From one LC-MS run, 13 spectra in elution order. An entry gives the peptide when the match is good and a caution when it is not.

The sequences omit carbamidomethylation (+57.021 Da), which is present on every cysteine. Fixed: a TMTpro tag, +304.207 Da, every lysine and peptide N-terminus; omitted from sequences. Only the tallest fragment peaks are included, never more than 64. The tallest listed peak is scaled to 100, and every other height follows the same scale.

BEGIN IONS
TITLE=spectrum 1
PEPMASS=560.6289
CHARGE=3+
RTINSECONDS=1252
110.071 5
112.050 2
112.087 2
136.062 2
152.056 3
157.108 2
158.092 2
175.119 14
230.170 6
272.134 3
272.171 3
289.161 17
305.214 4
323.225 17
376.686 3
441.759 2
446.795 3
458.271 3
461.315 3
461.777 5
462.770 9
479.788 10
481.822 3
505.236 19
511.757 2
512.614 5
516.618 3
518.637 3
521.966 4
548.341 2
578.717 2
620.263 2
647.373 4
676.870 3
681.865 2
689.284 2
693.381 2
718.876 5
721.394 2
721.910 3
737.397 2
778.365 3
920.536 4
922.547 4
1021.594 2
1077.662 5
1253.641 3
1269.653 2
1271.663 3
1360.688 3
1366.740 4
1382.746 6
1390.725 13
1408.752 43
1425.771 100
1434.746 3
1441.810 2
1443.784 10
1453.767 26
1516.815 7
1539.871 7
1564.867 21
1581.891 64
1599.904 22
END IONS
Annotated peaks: y1 (175.119), y2 (289.161), y4 (505.236), y5 (620.263), b1 (461.315), y1-H2O (157.108), y1-NH3 (158.092), y2-NH3 (272.134), y6-H3PO4 (689.284), b3-H3PO4^2 (481.822), b4-H3PO4 (1077.662), b6-H3PO4^2 (647.373), immonium R-NH3 (112.087), tag ion (305.214)
Potential peptides: {"RKS(+79.97)DSENR": "90%"}
PTMs: phosphorylation on S3
Chemical formula: C53[13C]14H117N18[15N]4O25P
Protein's organism: Mus musculus
Neutral mass: 1678.865 Da
Residues the ladder does not order: K2-S3, S5-E6

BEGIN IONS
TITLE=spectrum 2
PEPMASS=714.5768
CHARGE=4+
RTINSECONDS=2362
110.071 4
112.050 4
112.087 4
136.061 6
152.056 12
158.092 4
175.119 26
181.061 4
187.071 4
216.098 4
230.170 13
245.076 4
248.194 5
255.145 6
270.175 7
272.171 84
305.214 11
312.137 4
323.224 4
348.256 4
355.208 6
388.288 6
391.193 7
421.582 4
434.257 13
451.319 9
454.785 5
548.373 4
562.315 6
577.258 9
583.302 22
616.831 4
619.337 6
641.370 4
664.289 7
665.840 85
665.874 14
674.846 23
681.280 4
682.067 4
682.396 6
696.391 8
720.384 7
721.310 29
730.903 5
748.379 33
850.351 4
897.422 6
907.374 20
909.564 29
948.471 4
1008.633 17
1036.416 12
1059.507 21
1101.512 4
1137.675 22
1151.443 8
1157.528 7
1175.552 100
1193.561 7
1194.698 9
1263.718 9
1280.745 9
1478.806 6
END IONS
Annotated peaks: y1 (175.119), y3 (391.193), y5 (577.258), y6 (664.289), y7 (721.310), y8 (850.351), y9 (907.374), y10 (1036.416), y11 (1151.443), b3 (909.564), b4 (1008.633), b5 (1137.675), b6 (1194.698), y1-NH3 (158.092), b7-H3PO4 (1263.718), b8-H3PO4^2 (696.391), b9-H3PO4 (1478.806), immonium R-NH3 (112.087), tag ion (305.214)
Potential peptides: {"KGDVEGS(+79.97)QSQDEGEGSGESER": "80%", "KGDVEGSQS(+79.97)QDEGEGSGESER": "15%"}
Localization is not certain.
Protein's organism: Mus musculus
Neutral mass: 2854.278 Da

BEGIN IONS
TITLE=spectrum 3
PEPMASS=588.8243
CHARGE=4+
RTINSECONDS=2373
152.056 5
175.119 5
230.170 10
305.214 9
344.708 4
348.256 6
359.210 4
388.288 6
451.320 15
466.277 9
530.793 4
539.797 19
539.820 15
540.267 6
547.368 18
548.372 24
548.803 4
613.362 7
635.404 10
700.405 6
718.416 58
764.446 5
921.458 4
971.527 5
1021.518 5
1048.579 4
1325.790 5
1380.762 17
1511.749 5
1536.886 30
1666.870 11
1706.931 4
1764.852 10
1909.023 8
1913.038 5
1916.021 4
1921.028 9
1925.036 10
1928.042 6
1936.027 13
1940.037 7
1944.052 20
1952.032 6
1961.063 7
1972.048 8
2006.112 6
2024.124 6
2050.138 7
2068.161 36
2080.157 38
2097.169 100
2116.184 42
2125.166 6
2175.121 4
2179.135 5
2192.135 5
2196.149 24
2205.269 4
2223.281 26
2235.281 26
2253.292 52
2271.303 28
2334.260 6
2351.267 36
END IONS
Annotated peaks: y1 (451.320), y2 (548.372), y3 (635.404), y4 (764.446), y6 (1325.790), y8 (1536.886), b4-H3PO4 (718.416), b10-H3PO4 (1706.931), tag ion (305.214)
Potential peptides: {"RTSS(+79.97)PNKEESPK": "85%", "RTS(+79.97)SPNKEESPK": "10%"}
Localization is not certain.
PTMs: phosphorylation on S4
Chemical formula: C79[13C]21H170N21[15N]6O34P
Protein's organism: Mus musculus
Neutral mass: 2351.268 Da
Residues the ladder does not order: R1-S4, P5-N6, K7-E8

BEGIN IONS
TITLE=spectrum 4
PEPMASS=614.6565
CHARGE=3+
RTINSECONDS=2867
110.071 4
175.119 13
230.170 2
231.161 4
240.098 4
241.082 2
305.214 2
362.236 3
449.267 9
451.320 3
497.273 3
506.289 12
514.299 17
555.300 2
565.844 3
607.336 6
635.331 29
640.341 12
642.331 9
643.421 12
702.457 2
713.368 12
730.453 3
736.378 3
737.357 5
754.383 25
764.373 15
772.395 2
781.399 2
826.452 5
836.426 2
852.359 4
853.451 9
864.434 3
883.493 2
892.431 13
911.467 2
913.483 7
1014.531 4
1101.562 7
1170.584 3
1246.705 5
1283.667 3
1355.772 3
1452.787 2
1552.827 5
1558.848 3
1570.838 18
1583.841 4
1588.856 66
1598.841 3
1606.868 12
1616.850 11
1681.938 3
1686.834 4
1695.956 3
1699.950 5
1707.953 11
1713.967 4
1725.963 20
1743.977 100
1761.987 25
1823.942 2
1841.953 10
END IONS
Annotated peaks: y1 (175.119), y5 (555.300), y6 (642.331), y7 (713.368), y8 (826.452), y9 (913.483), y10 (1014.531), y11 (1101.562), b1^2 (231.161), y12-H3PO4 (1170.584), y13-H3PO4 (1283.667), b3-H3PO4 (643.421), b4-H3PO4 (730.453), b5-H2O (911.467), b9-H2O^2 (635.331), b10-H3PO4 (1246.705), precursor (1841.953), immonium H (110.071), tag ion (305.214)
Potential peptides: {"RLS(+79.97)STSLASGHSVR": "95%"}
PTMs: phosphorylation on S3
Chemical formula: C67[13C]7H130N23[15N]2O27P
Protein's organism: Mus musculus
Neutral mass: 1840.948 Da
Residues the ladder does not order: L2-S3, G10-V13

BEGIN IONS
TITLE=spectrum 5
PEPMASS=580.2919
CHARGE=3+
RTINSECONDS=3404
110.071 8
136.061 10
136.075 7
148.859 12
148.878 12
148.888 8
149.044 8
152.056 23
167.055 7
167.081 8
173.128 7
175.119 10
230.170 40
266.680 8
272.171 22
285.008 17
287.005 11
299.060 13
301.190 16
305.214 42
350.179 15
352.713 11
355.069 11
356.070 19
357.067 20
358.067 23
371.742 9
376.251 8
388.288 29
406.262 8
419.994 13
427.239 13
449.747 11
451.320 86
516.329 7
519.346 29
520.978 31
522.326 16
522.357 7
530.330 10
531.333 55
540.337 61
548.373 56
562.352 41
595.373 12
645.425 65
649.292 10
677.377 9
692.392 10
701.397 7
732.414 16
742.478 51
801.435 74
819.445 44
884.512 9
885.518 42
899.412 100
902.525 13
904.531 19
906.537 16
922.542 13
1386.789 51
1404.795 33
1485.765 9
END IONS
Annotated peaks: y1 (451.320), y2 (548.373), y3 (645.425), y4 (742.478), y4^2 (371.742), b1 (376.251), b2^2 (266.680), b3^2 (350.179), b3-H3PO4^2 (301.190), b4-H3PO4 (732.414), b5-H3PO4 (899.412), tag ion (305.214)
Potential peptides: {"ARS(+79.97)MS(+79.97)PPPK": "99%"}
PTMs: phosphorylation on S3 and phosphorylation on S5
Chemical formula: C57[13C]14H123N15[15N]4O24P2S
Protein's organism: Mus musculus
Neutral mass: 1737.854 Da
Residues the ladder does not order: M4-S5

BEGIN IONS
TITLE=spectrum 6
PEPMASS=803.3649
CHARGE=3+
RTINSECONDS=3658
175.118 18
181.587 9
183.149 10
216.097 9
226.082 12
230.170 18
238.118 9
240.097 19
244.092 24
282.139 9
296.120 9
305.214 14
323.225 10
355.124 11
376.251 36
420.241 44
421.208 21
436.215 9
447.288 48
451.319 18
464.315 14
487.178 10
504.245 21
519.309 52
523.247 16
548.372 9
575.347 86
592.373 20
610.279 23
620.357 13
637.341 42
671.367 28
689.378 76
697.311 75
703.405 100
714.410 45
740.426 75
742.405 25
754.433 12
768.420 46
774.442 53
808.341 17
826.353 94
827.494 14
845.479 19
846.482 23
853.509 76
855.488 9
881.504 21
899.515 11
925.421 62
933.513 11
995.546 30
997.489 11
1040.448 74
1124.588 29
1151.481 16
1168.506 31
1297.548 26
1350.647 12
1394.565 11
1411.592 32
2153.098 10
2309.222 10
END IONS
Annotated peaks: y1 (175.118), y4 (436.215), y5 (523.247), y6 (610.279), y7 (697.311), y8 (826.353), y9 (925.421), y10 (1040.448), y11 (1168.506), y12 (1297.548), y13 (1411.592), b1 (420.241), b2 (519.309), b3 (620.357), b6 (997.489), y8-H2O (808.341), y11-NH3 (1151.481), y13-NH3 (1394.565), b4-H3PO4 (689.378), b6-H3PO4 (899.515), internal-NE-CO (216.097), internal-NE-H2O (226.082), internal-NE (244.092), internal-NEQD (487.178), tag ion (305.214)
Potential peptides: {"DVTS(+79.97)PINEQDVESSSSSSR": "99%"}
PTMs: phosphorylation on S4
Chemical formula: C87[13C]7H156N25[15N]2O44P
Protein's organism: Mus musculus
Neutral mass: 2407.073 Da
Residues the ladder does not order: S4-I6

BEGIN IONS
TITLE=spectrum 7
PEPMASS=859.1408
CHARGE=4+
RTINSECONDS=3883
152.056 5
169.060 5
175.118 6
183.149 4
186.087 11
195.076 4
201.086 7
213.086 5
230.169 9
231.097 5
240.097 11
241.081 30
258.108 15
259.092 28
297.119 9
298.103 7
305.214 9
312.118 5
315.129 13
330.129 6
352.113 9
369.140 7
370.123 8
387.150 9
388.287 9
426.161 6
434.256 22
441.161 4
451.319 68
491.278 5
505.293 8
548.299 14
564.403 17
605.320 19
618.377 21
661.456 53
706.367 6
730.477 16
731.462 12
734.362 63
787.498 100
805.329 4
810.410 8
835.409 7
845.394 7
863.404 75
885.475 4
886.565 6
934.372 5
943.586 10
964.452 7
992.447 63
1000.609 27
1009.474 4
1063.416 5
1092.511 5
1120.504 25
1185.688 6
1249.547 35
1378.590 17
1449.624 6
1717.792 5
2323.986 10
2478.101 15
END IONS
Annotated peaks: y1 (451.319), y2 (564.403), y3 (661.456), y5 (885.475), b1 (434.256), b2 (491.278), b3 (548.299), b4 (605.320), b5 (734.362), b6 (863.404), b7 (992.447), b8 (1120.504), b9 (1249.547), b10 (1378.590), b11 (1449.624), y4-H3PO4 (730.477), y5-H3PO4 (787.498), y6-H3PO4 (886.565), y7-H3PO4 (943.586), y8-H3PO4 (1000.609), y10-H3PO4 (1185.688), b6-H2O (845.394), a5 (706.367), a6 (835.409), a7 (964.452), a8 (1092.511), internal-GQ (186.087), internal-EA (201.086), internal-EE-CO (231.097), internal-EQ-H2O (240.097), internal-EE-H2O (241.081), internal-EQ (258.108), internal-EE (259.092), internal-EGQ-H2O (297.119), internal-EEA-H2O (312.118), internal-EGQ (315.129), internal-EEA (330.129), internal-EEQ-H2O (369.140), internal-EEQ (387.150), tag ion (305.214)
Potential peptides: {"EGGGEEEQEEAEEEGQEGQGGVGS(+79.97)PLK": "99%"}
PTMs: phosphorylation on S24
Chemical formula: C125[13C]14H220N33[15N]4O61P
Protein's organism: Mus musculus
Neutral mass: 3432.534 Da
Residues the ladder does not order: E12-V22, G23-S24

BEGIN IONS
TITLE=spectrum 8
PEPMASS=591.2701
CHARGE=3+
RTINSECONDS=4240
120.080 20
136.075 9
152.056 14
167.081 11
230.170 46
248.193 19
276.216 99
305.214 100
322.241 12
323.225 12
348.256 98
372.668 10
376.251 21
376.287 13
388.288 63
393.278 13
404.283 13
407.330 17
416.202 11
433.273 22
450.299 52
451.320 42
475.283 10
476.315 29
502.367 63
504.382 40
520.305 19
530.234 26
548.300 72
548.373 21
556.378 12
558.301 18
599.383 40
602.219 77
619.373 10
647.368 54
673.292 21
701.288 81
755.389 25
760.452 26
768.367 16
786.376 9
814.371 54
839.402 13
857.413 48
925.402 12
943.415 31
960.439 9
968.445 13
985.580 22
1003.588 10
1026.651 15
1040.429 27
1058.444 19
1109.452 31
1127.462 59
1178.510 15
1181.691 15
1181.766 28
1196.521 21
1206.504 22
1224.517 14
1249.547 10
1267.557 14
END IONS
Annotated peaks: y1 (451.320), y2 (548.373), y7 (1127.462), y8 (1224.517), b2 (548.300), y7-H2O (1109.452), y8-H2O (1206.504), a2 (520.305), tag ion (305.214)
Potential peptides: {"NEPMGS(+79.97)S(+79.97)GPK": "90%"}
PTMs: phosphorylation on S6 and phosphorylation on S7
Chemical formula: C56[13C]14H118N14[15N]4O28P2S
Protein's organism: Mus musculus
Neutral mass: 1770.788 Da
Residues the ladder does not order: N1-E2, M4-G8

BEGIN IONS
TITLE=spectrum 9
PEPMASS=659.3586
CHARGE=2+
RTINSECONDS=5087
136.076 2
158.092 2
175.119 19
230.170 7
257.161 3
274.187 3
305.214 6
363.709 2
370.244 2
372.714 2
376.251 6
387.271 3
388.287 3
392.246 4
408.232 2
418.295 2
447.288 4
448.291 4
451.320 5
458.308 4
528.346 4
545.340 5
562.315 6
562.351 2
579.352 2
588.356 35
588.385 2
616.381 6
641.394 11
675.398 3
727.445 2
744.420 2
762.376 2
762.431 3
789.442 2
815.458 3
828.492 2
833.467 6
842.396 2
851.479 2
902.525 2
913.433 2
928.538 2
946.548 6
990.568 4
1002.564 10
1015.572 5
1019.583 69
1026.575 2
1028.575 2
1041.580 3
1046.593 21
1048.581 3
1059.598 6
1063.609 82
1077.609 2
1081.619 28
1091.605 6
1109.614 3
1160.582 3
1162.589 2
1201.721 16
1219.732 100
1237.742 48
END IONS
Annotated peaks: y1 (175.119), y2 (274.187), y3 (387.271), y4 (458.308), y5 (545.340), b1 (392.246), y1-NH3 (158.092), y2-NH3 (257.161), y3-NH3 (370.244), y6-NH3 (641.394), y7-H3PO4 (727.445), y8-H3PO4 (828.492), b3-H3PO4 (562.315), b4-H3PO4 (675.398), b5-H3PO4 (762.431), b5-H2O (842.396), b6-H3PO4 (833.467), b6-H2O (913.433), b7-H3PO4 (946.548), tag ion (305.214)
Potential peptides: {"STS(+79.97)LSALVR": "70%", "ST(+79.97)SLSALVR": "20%"}
Localization is not certain.
Protein's organism: Mus musculus
Neutral mass: 1316.703 Da

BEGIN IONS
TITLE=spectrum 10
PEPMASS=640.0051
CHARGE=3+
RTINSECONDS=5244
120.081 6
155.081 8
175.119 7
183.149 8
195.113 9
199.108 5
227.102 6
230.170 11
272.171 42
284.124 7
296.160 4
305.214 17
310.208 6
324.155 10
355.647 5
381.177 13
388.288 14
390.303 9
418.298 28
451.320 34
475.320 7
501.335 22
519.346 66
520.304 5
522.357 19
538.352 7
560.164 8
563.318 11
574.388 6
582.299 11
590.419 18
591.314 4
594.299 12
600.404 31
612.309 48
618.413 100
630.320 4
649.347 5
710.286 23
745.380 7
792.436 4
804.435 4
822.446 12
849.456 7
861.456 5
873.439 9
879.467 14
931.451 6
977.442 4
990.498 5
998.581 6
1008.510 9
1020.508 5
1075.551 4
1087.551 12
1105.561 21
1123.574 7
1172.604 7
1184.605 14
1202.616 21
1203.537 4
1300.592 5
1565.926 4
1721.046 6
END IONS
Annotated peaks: y1 (175.119), y2 (272.171), y6 (710.286), y6^2 (355.647), y9 (977.442), y11 (1203.537), y12 (1300.592), b1 (418.298), b2 (519.346), b3 (618.413), b7 (998.581), y6-H3PO4 (612.309), y8-H3PO4 (822.446), y9-H3PO4 (879.467), y10-H3PO4 (1008.510), y11-H3PO4 (1105.561), y12-H3PO4 (1202.616), b2-H2O (501.335), b3-H2O (600.404), a1 (390.303), a3 (590.419), internal-GP (155.081), internal-PP (195.113), internal-PE-CO (199.108), internal-PE (227.102), internal-PEG (284.124), internal-PPE (324.155), internal-PPEG (381.177), internal-PPEGPL (591.314), tag ion (305.214)
Potential peptides: {"ITVPPEGPLPSSS(+79.97)PR": "85%", "ITVPPEGPLPSS(+79.97)SPR": "10%"}
Localization is not certain.
PTMs: phosphorylation on S13
Chemical formula: C76[13C]7H138N19[15N]2O28P
Protein's organism: Mus musculus
Neutral mass: 1916.993 Da
Residues the ladder does not order: P5-E6, P8-L9, P10-S13

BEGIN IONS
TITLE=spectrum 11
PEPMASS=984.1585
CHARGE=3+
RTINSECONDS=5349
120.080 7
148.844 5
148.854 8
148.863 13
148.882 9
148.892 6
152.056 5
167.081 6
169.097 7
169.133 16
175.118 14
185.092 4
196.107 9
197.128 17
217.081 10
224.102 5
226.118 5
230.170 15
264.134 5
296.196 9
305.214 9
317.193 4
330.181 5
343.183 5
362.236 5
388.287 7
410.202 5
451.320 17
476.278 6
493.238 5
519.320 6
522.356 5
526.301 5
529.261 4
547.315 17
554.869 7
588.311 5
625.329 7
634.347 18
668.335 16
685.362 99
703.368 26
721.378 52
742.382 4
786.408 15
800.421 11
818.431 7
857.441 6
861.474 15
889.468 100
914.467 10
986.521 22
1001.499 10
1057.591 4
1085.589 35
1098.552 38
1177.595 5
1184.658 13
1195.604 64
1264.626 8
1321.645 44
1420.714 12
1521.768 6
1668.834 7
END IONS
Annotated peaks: y1 (175.118), y5 (588.311), y6 (685.362), y6^2 (343.183), y7 (786.408), y8 (857.441), y9 (914.467), y10 (1001.499), y11 (1098.552), y12 (1195.604), b1 (362.236), b3 (476.278), b4 (547.315), b5 (634.347), b6 (721.378), b7 (818.431), b8 (889.468), b9 (986.521), b10 (1085.589), b11 (1184.658), y6-NH3 (668.335), y12-H2O (1177.595), y13-H3PO4 (1264.626), y14-H3PO4 (1321.645), y15-H3PO4 (1420.714), y16-H3PO4 (1521.768), y17-H3PO4 (1668.834), b6-H2O (703.368), b7-H2O (800.421), a4 (519.320), a8 (861.474), a10 (1057.591), internal-SP-H2O (167.081), internal-PA (169.097), internal-PV-CO (169.133), internal-SP (185.092), internal-PV (197.128), internal-PQ (226.118), internal-PVV (296.196), internal-PPQS (410.202), immonium F (120.080), tag ion (305.214)
Potential peptides: {"GGGASSPAPVVFTVGS(+79.97)PPSGATPPQSTR": "99%"}
PTMs: phosphorylation on S16
Chemical formula: C119[13C]7H202N33[15N]2O44P
Protein's organism: Mus musculus
Neutral mass: 2949.454 Da
Residues the ladder does not order: F12-S16, P24-T27

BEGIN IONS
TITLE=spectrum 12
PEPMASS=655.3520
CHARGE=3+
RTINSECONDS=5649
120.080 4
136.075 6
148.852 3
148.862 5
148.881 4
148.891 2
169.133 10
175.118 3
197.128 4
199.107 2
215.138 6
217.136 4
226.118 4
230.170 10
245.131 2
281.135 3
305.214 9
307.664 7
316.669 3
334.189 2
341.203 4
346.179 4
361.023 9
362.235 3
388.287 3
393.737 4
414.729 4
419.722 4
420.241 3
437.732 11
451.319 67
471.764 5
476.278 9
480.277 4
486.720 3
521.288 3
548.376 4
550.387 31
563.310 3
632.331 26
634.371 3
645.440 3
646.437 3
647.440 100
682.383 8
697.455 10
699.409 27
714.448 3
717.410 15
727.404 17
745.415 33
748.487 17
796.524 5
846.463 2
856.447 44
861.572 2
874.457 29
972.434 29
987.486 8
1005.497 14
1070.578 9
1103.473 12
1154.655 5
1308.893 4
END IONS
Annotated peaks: y1 (451.319), y2 (550.387), y3 (647.440), y4 (748.487), y5 (861.572), b1 (362.235), b2 (476.278), b3 (563.310), b6 (972.434), b7 (1103.473), b4-H3PO4 (632.331), b5-H3PO4 (745.415), b6-H3PO4 (874.457), b7-H3PO4 (1005.497), internal-PV-CO (169.133), internal-PV (197.128), internal-TP (199.107), internal-LT (215.138), internal-ML-CO (217.136), internal-ML (245.131), internal-MLT (346.179), tag ion (305.214)
Potential peptides: {"GNSS(+79.97)LEMLTPVK": "95%"}
PTMs: phosphorylation on S4
Chemical formula: C70[13C]14H145N16[15N]4O28PS
Protein's organism: Mus musculus
Neutral mass: 1963.034 Da
Residues the ladder does not order: S4-E6

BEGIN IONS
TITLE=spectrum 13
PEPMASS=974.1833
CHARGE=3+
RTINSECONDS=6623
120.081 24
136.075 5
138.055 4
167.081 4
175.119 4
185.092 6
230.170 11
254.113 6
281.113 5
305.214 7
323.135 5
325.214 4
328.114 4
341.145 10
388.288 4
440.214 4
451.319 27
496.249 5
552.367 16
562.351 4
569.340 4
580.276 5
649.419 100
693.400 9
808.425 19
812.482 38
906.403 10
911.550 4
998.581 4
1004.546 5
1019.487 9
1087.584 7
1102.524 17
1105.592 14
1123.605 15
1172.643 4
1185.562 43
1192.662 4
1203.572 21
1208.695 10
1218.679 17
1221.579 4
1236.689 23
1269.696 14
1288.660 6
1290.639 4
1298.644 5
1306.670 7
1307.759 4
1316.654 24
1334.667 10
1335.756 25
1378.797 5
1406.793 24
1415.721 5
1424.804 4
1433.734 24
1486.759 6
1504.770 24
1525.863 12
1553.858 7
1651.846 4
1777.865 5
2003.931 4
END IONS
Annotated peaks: y1 (451.319), y2 (552.367), y3 (649.419), y3^2 (325.214), y4 (812.482), y5 (911.550), y6 (998.581), y8 (1172.643), y9 (1269.696), b4 (906.403), b5 (1019.487), b7 (1221.579), b8 (1334.667), b9 (1433.734), b10 (1504.770), b11 (1651.846), b3-H3PO4 (693.400), b4-H3PO4 (808.425), b6-H2O (1102.524), b7-H3PO4 (1123.605), b7-H2O (1203.572), b8-H3PO4 (1236.689), b8-H2O (1316.654), b9-H3PO4 (1335.756), b9-H2O (1415.721), b10-H3PO4 (1406.793), b10-H2O (1486.759), b11-H3PO4 (1553.858), b17-H3PO4^2 (1087.584), a8 (1306.670), internal-PS-H2O (167.081), internal-PS (185.092), immonium F (120.081), immonium Y (136.075), tag ion (305.214)
Potential peptides: {"RYS(+79.97)DLTTLVAFPSSSVYPTK": "99%"}
PTMs: phosphorylation on S3
Chemical formula: C118[13C]14H209N26[15N]4O41P
Protein's organism: Mus musculus
Neutral mass: 2919.528 Da
Residues the ladder does not order: R1-D4

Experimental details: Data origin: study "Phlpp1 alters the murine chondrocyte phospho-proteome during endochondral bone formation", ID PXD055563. Species of origin: Mus musculus. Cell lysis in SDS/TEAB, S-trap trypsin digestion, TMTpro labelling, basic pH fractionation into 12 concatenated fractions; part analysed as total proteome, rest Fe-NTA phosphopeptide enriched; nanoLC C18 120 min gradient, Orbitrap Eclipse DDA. The sample: material: chondrocytes; extract: phosphopeptide enriched (Fe-NTA); fraction: 12. Enzyme: trypsin.